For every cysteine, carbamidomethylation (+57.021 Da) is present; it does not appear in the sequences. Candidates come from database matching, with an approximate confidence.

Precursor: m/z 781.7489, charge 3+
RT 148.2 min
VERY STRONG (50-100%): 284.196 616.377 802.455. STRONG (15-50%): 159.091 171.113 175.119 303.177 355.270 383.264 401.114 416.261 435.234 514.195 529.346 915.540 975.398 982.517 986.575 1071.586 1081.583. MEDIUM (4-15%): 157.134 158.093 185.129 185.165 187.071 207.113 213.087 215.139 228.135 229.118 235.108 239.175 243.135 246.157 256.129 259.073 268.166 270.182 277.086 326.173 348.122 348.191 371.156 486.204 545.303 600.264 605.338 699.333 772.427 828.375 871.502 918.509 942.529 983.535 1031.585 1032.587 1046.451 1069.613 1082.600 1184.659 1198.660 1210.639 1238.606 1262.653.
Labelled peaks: 175.119 [y1 +R], 246.157 [y2 +A], 303.177 [y3 +G], 416.261 [y4 +L], 529.346 [y5 +L], 616.377 [y6 +S], 802.455 [y7 +W], 915.540 [y8 +L], 986.575 [y9 +A], 1262.653 [y11 +EM(ox)], 171.113 [b2 +IG], 284.196 [b3 +I], 383.264 [b4 +V], 982.517 [b11], 1081.583 [b12 +V], 1210.639 [b13 +E], 158.093 [y1-17], 1069.613 [y10-64], 1198.660 [y11-64], 355.270 [a4], 157.134 [internal AL-28], 185.129 [internal AL], 228.135 [internal GAV], 229.118 [internal VE], 256.129 [internal PAS], 259.073 [internal EM(ox)-18], 268.166 [internal VPA], 270.182 [internal GIV], 277.086 [internal EM(ox)], 348.122 [internal EM(ox)A], 371.156 [internal PASD], 159.091 [W immonium]
Top hit: IGIVPASDTGAVEM(ox)ALWSLLGAR
Confidence: 99%
Modified residues: oxidation on M14 | Chemical formula: C104H171N27O32S | Calculated monoisotopic mass: 2342.2304 Da | Mass error: -2.4 ppm | Explained intensity: 64% | Cleavages seen: 15 of 22 | Species: Ruegeria pomeroyi | Neutral mass: 2342.225 Da | Order not fixed by the main ion series: I1-G2, P5-A11

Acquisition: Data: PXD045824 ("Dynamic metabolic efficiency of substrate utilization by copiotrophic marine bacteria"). Species listed for the study: Alteromonas macleodii and Ruegeria pomeroyi DSS-3. Sample conditions: strain: DSS-3; material: cells; medium: glucose + acetate. Digestion protease: trypsin. Data acquired on Orbitrap Fusion.